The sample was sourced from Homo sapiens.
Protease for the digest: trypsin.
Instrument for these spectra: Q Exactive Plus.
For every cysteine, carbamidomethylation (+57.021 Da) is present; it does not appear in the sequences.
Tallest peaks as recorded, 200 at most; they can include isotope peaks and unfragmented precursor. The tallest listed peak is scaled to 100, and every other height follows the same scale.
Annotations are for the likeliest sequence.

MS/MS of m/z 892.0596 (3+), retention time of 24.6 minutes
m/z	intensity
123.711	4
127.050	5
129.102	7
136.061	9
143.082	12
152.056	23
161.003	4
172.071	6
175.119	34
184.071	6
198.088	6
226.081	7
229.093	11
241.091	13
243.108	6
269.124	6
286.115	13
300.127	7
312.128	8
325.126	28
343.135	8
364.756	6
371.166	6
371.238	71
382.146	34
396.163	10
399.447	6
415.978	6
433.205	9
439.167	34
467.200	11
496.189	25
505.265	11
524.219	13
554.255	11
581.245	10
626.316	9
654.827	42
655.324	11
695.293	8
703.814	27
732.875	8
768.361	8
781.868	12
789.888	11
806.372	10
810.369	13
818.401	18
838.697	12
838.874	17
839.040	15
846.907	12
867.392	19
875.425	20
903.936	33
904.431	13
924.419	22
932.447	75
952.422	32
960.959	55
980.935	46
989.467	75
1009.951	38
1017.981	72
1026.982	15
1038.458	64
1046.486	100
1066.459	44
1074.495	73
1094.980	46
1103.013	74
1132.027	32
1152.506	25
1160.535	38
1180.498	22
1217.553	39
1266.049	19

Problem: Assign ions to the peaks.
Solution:
ion	m/z
b2	143.082
internal GGG	172.071
y1	175.119
internal GGGG	229.093
internal AGGG	243.108
b6	371.166
y3	371.238
y8²⁺	433.205
b8-H2O	467.200
y12-H3PO4²⁺	505.265
b9-H2O	524.219
y12²⁺	554.255
b10-H2O	581.245
y16-H3PO4²⁺	626.316
y17-H3PO4²⁺	654.827
y17-H3PO4²⁺ isotope	655.324
b12-H2O	695.293
y17²⁺	703.814
y19-H3PO4²⁺	732.875
y19²⁺	781.868
y21-H3PO4²⁺	789.888
y20²⁺	810.369
y22-H3PO4²⁺	818.401
y21²⁺	838.874
y23-H3PO4²⁺	846.907
y22²⁺	867.392
y24-H3PO4²⁺	875.425
y25-H3PO4²⁺	903.936
y25-H3PO4²⁺ isotope	904.431
y24²⁺	924.419
y26-H3PO4²⁺	932.447
y27-H3PO4²⁺	960.959
y28-H3PO4²⁺	989.467
y27²⁺	1009.951
y29-H3PO4²⁺	1017.981
y28²⁺	1038.458
y30-H3PO4²⁺	1046.486
y33-H3PO4²⁺	1132.027
y32²⁺	1152.506
y13-H2O	1160.535
y14-H2O	1217.553

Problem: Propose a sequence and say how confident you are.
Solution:
#1 AAGGGGGGGGGGGGGGGGGGVGGGGAGGGAGGGRS(ph)PVR | 0.99

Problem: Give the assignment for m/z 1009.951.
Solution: m/z 1009.951: y27²⁺, the last 27 residues (GGGGGGGGGVGGGGAGGGAGGGRSPVR), charge 2+.